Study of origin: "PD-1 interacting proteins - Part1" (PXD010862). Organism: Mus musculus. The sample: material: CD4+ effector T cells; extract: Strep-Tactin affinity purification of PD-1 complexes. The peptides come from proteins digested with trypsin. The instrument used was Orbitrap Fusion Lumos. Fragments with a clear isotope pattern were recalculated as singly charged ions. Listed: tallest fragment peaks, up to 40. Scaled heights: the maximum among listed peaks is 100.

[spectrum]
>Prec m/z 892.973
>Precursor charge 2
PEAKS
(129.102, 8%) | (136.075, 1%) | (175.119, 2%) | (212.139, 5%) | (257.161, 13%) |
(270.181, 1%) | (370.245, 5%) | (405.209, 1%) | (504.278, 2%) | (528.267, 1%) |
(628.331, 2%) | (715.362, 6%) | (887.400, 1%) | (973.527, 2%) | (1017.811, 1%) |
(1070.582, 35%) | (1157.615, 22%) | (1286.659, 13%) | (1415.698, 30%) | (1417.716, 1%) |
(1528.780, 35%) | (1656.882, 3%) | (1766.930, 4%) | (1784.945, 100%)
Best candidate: (+57.02)-AKIEESPGAELVVTER (moderate) / AK(+57.02)IEESPGAELVVTER (very low)
Observed mass: 1783.931 Da
Interpreted peaks under the best match: 175.119 y1 +R, 405.209 y3 +TE, 504.278 y4 +V, 973.527 y9, 1070.582 y10 +P, 1157.615 y11 +S, 1286.659 y12 +E, 1415.698 y13 +E, 1528.780 y14 +I, 1656.882 y15 +K, 257.161 b2 +(+57.02)-AK, 370.245 b3 +I, 628.331 b5 +EE, 715.362 b6 +S, 1784.945 parent